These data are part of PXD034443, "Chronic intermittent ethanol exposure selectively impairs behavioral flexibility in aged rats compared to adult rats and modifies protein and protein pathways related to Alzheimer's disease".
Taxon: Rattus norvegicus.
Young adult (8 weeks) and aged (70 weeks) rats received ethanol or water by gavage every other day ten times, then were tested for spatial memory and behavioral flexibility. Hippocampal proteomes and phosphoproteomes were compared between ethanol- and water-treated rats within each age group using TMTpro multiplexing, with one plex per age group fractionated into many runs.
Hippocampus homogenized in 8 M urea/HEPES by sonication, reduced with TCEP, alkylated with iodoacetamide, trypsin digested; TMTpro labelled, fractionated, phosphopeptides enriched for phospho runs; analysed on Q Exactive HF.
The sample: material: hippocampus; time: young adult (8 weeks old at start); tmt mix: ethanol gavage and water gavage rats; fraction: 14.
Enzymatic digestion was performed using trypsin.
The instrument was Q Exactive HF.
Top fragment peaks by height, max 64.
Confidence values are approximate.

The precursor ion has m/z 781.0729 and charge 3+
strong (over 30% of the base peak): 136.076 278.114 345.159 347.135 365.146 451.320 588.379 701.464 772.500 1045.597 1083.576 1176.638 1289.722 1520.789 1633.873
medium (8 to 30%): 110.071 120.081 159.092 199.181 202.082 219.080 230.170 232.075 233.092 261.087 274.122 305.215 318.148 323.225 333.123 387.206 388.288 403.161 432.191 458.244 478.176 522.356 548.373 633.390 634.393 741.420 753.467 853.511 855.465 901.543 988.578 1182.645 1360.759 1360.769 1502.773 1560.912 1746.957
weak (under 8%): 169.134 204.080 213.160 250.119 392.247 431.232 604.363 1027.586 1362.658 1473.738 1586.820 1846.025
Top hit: YNSMVLIC(cam)ALMGSEALHK(tmtpro) (confidence 99%)
Mods: carbamidomethylation on C8 and a TMTpro tag on K18
Chemical formula: C96[13C]7H170N24[15N]2O29S3
Theoretical neutral mass: 2340.1965 Da
Precursor mass error: +0.2 ppm
Cleavages seen: 16 of 17
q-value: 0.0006
Residues the ladder does not order: Y1-N2
Assigned peaks:
  451.320 y1
  588.379 y2
  701.464 y3
  772.500 y4
  901.543 y5
  988.578 y6
  1045.597 y7
  1176.638 y8
  1289.722 y9
  1360.759 y10
  1520.789 y11
  1633.873 y12
  1746.957 y13
  1846.025 y14
  278.114 b2
  365.146 b3
  1027.586 y7-H2O
  1502.773 y11-H2O
  261.087 b2-NH3
  347.135 b3-H2O
  478.176 b4-H2O
  250.119 a2
  202.082 internal-NS
  204.080 internal-C(cam)A-CO
  213.160 internal-VL
  219.080 internal-SM
  232.075 internal-C(cam)A
  274.122 internal-IC(cam)
  318.148 internal-SMV
  333.123 internal-NSM
  345.159 internal-IC(cam)A
  387.206 internal-LIC(cam)
  431.232 internal-SMVL
  432.191 internal-NSMV
  458.244 internal-LIC(cam)A
  110.071 imm(H)
  136.076 imm(Y)
  305.215 tag ion